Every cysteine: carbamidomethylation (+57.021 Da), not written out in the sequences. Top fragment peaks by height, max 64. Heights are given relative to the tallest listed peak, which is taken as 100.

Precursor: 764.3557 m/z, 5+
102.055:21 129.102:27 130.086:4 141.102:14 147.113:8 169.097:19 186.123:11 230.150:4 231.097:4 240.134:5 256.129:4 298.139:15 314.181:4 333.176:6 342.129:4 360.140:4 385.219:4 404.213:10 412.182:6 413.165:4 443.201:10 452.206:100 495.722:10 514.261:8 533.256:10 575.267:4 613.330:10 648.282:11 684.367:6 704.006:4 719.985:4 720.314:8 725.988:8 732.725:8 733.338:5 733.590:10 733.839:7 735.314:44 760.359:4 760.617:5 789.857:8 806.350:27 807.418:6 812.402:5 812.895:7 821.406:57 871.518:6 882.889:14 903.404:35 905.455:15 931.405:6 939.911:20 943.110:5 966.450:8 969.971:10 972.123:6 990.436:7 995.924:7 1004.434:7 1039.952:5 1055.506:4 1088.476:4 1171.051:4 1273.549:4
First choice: GKQAEVANQETKEDLPAENGETKTEESPASDEAGEK as its M+1 isotope, 90%
Elemental formula: C155H250N44O68 | Share of listed intensity explained: 86% | Bonds covered: 23 of 35 | Protein match: Non-histone chromosomal protein HMG-14 (HMGN1, P05114) | Observed mass: 3816.742 Da (M+1 peak)
Fragment assignments: y1 = 147.113, y3 = 333.176, y4 = 404.213, y5 = 533.256, y6 = 648.282, y7 = 735.314, y8 = 806.350, y9 = 903.404, y9(2+) = 452.206, y10 = 990.436, y10(2+) = 495.722, y15(2+) = 789.857, y17(2+) = 882.889, y18(2+) = 939.911, y19(2+) = 1004.434, y20(2+) = 1039.952, y21(2+) = 1088.476, y21(3+) = 725.988, b2 = 186.123, b3 = 314.181, b4 = 385.219, b5 = 514.261, b6 = 613.330, b7 = 684.367, b10 = 1055.506, b15(2+) = 821.406, b17(2+) = 905.455, b18(2+) = 969.971, b20(3+) = 704.006, b26(3+) = 943.110, b27(3+) = 972.123, y1-H2O = 129.102, y1-NH3 = 130.086, y9-H2O(2+) = 443.201, y18-NH3(2+) = 931.405, y19-NH3(2+) = 995.924, b2-NH3 = 169.097, b15-H2O(2+) = 812.402, b15-NH3(2+) = 812.895, int TK = 230.150, int ET = 231.097, int SPA = 256.129, int PAE = 298.139, int TEE-H2O = 342.129, int TEE = 360.140, int PAEN = 412.182, Imm-E = 102.055

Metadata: Biological source: Homo sapiens. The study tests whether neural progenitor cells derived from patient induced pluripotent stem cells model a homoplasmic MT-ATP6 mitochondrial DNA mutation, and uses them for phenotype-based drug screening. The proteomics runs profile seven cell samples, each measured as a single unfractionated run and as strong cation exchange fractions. Experimental condition: method: strong cation exchange fractionation; extract: strong cation exchange peptide fraction; fraction: SCX fraction 4. Enzyme: trypsin. The fragmentation method was HCD.